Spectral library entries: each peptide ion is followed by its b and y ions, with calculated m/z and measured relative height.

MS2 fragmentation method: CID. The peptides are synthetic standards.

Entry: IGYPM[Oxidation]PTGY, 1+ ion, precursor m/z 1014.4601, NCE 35
340.150 1 y3
437.203 26 y4
578.264 18 b5
584.238 2 y5
681.291 100 y6
776.365 8 b7
833.386 15 b8
844.355 18 y7
901.376 3 y8

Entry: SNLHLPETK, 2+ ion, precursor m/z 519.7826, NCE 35
202.082 23 b2
248.160 66 y2
315.166 6 b3
362.703 18 y6 2+
377.203 3 y3
419.245 33 y7 2+
452.225 32 b4
474.256 85 y4
476.267 8 y8 2+
565.309 83 b5
587.340 51 y5
662.362 2 b6
724.399 61 y6
791.405 100 b7
837.483 14 y7
892.452 12 b8

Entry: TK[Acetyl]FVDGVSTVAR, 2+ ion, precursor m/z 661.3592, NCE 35
246.156 5 y2
272.160 31 b2
345.224 5 y3
345.676 1 b6 2+
419.229 37 b3
446.272 8 y4
518.297 18 b4
533.304 35 y5
574.303 1 b11 2+
610.835 4 y11 2+
632.373 6 y6
633.324 19 b5
689.394 28 y7
690.346 8 b6
789.414 17 b7
804.421 46 y8
876.446 4 b8
903.489 43 y9
977.494 2 b9
1050.558 100 y10
1076.562 3 b10
1147.599 2 b11

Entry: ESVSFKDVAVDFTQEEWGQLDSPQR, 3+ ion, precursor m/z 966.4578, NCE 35
303.178 1 y2
397.190 1 b7 2+
400.230 27 y3
482.243 1 b9 2+
487.262 61 y4
531.777 2 b10 2+
543.770 4 y9 2+
550.251 2 b5
589.290 3 b11 2+
602.289 34 y5
608.291 2 y10 2+
662.825 6 b12 2+
672.813 4 y11 2+
678.346 4 b6
713.348 6 b13 2+
715.373 36 y6
736.842 4 y12 2+
777.378 5 b14 2+
787.366 9 y13 2+
793.373 7 b7
841.899 17 b15 2+
843.432 24 y7
860.900 11 y14 2+
892.441 23 b8
900.453 64 y8
906.420 31 b16 2+
918.413 12 y15 2+
999.460 23 b17 2+
1003.466 4 y17 2+
1027.971 3 b18 2+
1062.547 30 b10
1086.533 30 y9
1092.000 35 b19 2+
1110.514 4 y19 2+
1148.542 40 b20 2+
1174.561 2 y20 2+
1177.573 12 b11
1206.056 100 b21 2+
1215.575 14 y10
1248.095 4 y21 2+
1249.572 61 b22 2+
1291.612 4 y22 2+
1298.098 2 b23 2+
1324.642 7 b12
1341.146 2 y23 2+
1344.618 7 y11
1362.127 2 b24 2+
1384.662 1 y24 2+
1425.690 5 b13
1472.676 5 y12
1553.748 3 b14
1573.724 2 y13
1682.791 2 b15
1811.833 1 b16

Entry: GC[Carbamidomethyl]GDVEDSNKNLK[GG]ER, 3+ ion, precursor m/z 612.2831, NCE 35
218.059 4 b2
390.108 2 b4
489.176 2 b5
546.299 3 y3
551.802 5 y8 2+
645.275 1 b12 2+
673.837 9 y10 2+
723.371 10 y11 2+
766.344 1 b13 2+
773.426 1 y5
780.884 10 y12 2+
809.395 100 y13 2+

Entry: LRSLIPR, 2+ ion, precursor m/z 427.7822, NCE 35
175.119 18 y1
235.658 2 b4 2+
270.192 18 b2
272.172 34 y2
340.726 2 b6 2+
357.224 5 b3
371.240 11 y6 2+
385.256 13 y3
470.309 9 b4
498.340 18 y4
583.393 90 b5
585.372 100 y5
680.445 11 b6

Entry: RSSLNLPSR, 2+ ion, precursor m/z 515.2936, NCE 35
175.119 26 y1
244.140 4 b2
262.151 2 y2
331.172 4 b3
359.204 25 y3
384.722 4 b7 2+
393.727 2 y7 2+
428.238 2 b8 2+
437.243 1 y8 2+
444.257 7 b4
472.288 12 y4
558.299 28 b5
586.331 10 y5
671.383 100 b6
699.415 10 y6
768.436 5 b7
786.447 26 y7
855.468 46 b8
873.479 63 y8

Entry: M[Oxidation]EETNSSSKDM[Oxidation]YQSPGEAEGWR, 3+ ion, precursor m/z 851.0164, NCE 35
277.085 4 b2
361.198 2 y2
406.128 8 b3
418.220 10 y3
451.212 27 y8 2+
494.728 11 y9 2+
507.176 5 b4
547.262 6 y4
558.757 2 y10 2+
563.222 3 b10 2+
618.299 16 y5
621.218 6 b5
636.740 4 b11 2+
640.289 5 y11 2+
708.250 7 b6
713.806 6 y12 2+
718.271 12 b12 2+
747.342 7 y6
771.320 7 y13 2+
782.301 42 b13 2+
795.283 6 b7
804.363 15 y7
825.817 60 b14 2+
835.367 7 y14 2+
874.343 1 b15 2+
878.883 14 y15 2+
882.315 2 b8
901.416 100 y8
902.854 46 b16 2+
922.399 13 y16 2+
965.915 22 y17 2+
967.375 10 b17 2+
988.448 74 y9
1002.893 5 b18 2+
1010.410 3 b9
1022.937 21 y18 2+
1067.415 11 b19 2+
1073.461 40 y19 2+
1095.926 3 b20 2+
1116.507 10 y10
1125.436 4 b10
1137.982 28 y20 2+
1188.965 7 b21 2+
1202.503 2 y21 2+
1272.472 5 b11
1279.570 4 y11
1426.606 2 y12
1435.535 5 b12
1541.633 2 y13
1563.594 3 b13
1650.626 5 b14

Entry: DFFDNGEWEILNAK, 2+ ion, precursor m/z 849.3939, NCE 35
263.103 8 b2
332.193 36 y3
410.171 11 b3
445.277 73 y4
525.198 9 b4
558.361 54 y5
587.299 3 y10 2+
639.241 17 b5
644.812 2 y11 2+
687.404 63 y6
696.262 8 b6
718.346 81 y12 2+
791.880 8 y13 2+
825.305 29 b7
873.483 100 y7
1002.525 22 y8
1011.384 20 b8
1059.547 68 y9
1140.427 26 b9
1173.590 42 y10
1253.511 54 b10
1288.617 53 y11
1366.595 48 b11
1435.685 13 y12
1480.638 17 b12
1551.675 15 b13

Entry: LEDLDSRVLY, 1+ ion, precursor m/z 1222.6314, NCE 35
550.335 2 y4
586.272 1 b5
637.367 100 y5
752.394 3 y6
829.405 12 b7
865.478 41 y7
928.473 11 b8
980.505 22 y8
1041.557 32 b9

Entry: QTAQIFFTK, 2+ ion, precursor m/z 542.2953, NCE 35
230.114 20 b2
248.160 45 y2
301.151 13 b3
392.224 10 y6 2+
395.229 83 y3
427.742 10 y7 2+
429.209 5 b4
478.266 3 y8 2+
655.381 100 y5
689.362 3 b6
783.440 18 y6
854.477 30 y7
937.478 3 b8
955.525 3 y8

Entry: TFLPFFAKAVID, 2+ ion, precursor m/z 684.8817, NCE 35
247.129 14 y2
249.123 4 b2
346.197 1 y3
362.207 8 b3
417.234 1 y4
455.755 2 y8 2+
459.260 3 b4
504.282 16 y9 2+
512.287 2 b9 2+
545.329 10 y5
560.824 6 y10 2+
561.821 25 b10 2+
606.329 8 b5
616.366 9 y6
618.363 100 b11 2+
634.358 10 y11 2+
753.397 8 b6
763.435 6 y7
824.434 9 b7
910.503 8 y8
952.529 4 b8
1007.556 71 y9
1023.566 8 b9
1120.640 3 y10
1122.635 68 b10

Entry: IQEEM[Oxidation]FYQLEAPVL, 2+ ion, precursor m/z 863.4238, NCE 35
328.223 38 y3
371.193 1 b3
399.260 23 y4
500.235 1 b4
528.303 7 y5
641.387 30 y6
647.271 4 b5
769.445 31 y7
794.339 16 b6
932.509 17 y8
957.402 26 b7
1079.577 5 y9
1085.461 41 b8
1198.545 22 b9
1226.613 2 y10
1327.588 52 b10
1355.655 2 y11
1398.625 100 b11